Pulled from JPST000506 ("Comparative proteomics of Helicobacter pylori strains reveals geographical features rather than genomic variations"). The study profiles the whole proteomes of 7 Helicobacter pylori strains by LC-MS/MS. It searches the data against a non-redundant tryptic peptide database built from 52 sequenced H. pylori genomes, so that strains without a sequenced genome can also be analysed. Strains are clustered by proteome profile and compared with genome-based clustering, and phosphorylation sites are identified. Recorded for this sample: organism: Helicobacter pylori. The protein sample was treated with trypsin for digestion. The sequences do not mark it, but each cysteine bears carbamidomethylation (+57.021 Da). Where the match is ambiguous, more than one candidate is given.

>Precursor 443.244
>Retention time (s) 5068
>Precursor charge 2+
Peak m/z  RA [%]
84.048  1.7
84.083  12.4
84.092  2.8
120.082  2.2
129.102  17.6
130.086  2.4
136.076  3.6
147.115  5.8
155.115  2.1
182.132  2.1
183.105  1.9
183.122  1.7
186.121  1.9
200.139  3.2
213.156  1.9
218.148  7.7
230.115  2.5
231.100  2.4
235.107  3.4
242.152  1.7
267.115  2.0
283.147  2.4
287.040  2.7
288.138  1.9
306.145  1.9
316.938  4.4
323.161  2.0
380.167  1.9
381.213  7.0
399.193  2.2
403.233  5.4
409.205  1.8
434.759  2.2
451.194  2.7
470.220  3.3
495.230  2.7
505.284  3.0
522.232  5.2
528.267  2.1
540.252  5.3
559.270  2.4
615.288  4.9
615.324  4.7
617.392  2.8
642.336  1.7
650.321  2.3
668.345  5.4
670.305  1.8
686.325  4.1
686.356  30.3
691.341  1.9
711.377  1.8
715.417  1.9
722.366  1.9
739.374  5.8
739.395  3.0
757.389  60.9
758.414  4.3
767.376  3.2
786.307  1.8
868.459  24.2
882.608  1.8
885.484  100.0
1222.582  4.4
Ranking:
1) KAASFYAK 0.99
Modifications: none
Calculated mass: 884.4756 Da
Bonds covered: 7 of 7
Protein: Putative beta-lactamase HcpC (hcpC, O25728)
Protein's organism: Helicobacter pylori
Peak identities: imm K-NH3 84.083; imm F 120.082; y1-H2O 129.102; y1-NH3 130.086; imm Y 136.076; y1 147.115; b2-H2O 182.132; b2 200.139; y2 218.148; internal AAS 230.115; internal ASF-H2O 288.138; internal ASF 306.145; y3 381.213; b5 505.284; y4 528.267; y5 615.324; b6-H2O 650.321; b6 668.345; y6 686.356; a7 711.377; b7-NH3 722.366; b7 739.374; y7 757.389; parent 885.484